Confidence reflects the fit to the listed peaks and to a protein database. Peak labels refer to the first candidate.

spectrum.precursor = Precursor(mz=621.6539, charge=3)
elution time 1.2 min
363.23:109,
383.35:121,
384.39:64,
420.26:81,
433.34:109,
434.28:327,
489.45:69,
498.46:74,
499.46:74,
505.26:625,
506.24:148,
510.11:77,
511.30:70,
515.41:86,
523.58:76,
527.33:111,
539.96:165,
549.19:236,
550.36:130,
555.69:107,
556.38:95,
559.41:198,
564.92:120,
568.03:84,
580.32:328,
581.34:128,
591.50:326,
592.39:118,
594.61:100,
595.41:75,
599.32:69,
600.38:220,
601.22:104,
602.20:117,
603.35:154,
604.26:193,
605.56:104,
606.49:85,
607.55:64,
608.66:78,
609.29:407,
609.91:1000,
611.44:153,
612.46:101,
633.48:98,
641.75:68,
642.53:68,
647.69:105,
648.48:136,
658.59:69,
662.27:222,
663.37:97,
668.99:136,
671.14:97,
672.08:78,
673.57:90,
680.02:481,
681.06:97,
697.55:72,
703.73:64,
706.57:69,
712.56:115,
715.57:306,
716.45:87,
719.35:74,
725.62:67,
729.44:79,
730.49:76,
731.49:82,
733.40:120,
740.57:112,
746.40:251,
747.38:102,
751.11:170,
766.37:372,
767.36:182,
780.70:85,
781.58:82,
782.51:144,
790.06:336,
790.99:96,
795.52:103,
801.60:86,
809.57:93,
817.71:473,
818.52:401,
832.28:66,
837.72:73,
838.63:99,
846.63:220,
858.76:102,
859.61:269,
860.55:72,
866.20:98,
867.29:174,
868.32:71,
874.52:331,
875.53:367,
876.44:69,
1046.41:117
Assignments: 363.23 [y3]; 434.28 [y4]; 505.26 [y5]; 746.40 [y7]; 668.99 [y12++]; 725.62 [y13++]; 782.51 [y14++]; 875.53 [y16++]; 527.33 [b5]; 1046.41 [b9]; 559.41 [b10++]; 680.02 [b12++]; 715.57 [b13++]; 751.11 [b14++]; 801.60 [b15++]; 600.38 [y6-H2O]; 729.44 [y7-NH3]; 817.71 [y15++ or y8]; 506.24 [y5 iso1]; 601.22 [y6-H2O iso1]; 747.38 [y7 iso1]
Candidate: LDANLKDFEAQLAATDK (very high, 99%)
Molecular formula: C81H131N21O29
Explained intensity: 30%
Cleavages seen: 10 of 16
Order taken from the database: D2-A3, K6-E9, Q11-L12, D16-K17

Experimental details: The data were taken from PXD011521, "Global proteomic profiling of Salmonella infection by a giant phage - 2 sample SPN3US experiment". Digest: trypsin. Instrument: LTQ Orbitrap Velos. Expect fragment mass errors of up to 0.5 m/z.